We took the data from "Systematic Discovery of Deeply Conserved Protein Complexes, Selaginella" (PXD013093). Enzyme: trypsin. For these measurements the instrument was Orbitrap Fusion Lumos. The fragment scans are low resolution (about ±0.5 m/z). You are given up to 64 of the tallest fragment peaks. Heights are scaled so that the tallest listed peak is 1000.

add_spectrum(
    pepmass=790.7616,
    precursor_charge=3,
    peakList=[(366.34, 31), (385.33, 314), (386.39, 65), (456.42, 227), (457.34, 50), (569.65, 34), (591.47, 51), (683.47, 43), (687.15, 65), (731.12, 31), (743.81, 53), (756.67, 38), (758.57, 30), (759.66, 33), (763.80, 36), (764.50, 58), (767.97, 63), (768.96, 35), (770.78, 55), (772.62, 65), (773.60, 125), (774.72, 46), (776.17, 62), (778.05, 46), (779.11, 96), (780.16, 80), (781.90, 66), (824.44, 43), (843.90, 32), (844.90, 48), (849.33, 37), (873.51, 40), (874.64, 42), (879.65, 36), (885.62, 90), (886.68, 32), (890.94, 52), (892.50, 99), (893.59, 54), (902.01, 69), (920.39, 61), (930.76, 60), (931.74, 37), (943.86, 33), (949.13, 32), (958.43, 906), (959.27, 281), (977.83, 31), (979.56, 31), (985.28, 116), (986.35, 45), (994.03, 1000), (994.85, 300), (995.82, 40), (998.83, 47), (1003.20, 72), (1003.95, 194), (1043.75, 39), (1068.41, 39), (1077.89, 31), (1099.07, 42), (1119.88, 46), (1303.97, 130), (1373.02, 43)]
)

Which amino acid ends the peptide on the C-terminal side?
Arginine [R].

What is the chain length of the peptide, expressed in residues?
Residue count: 21.

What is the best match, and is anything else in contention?
AFFPQPEILTEVLDSNLAPLR (near certain)

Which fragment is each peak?
958.43 is b17++, 385.33 is y3, 456.42 is y4, 892.50 is b16-H2O++, 885.62 is y8, 1003.20 is y18++, 687.15 is b12++, 386.39 is y3 13C, 930.76 is b8, 591.47 is b5, 457.34 is y4 13C, 998.83 is y9, 683.47 is y6, 1373.02 is b12, 1043.75 is b9, 931.74 is b8 13C, 569.65 is y5, 886.68 is y8 13C, 366.34 is b3

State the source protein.
phosphoribosylformylglycinamidine synthase (SELMODRAFT_114727, D8SDW9), residues 1220 to 1240; the same sequence is also encoded elsewhere (other genes: 1).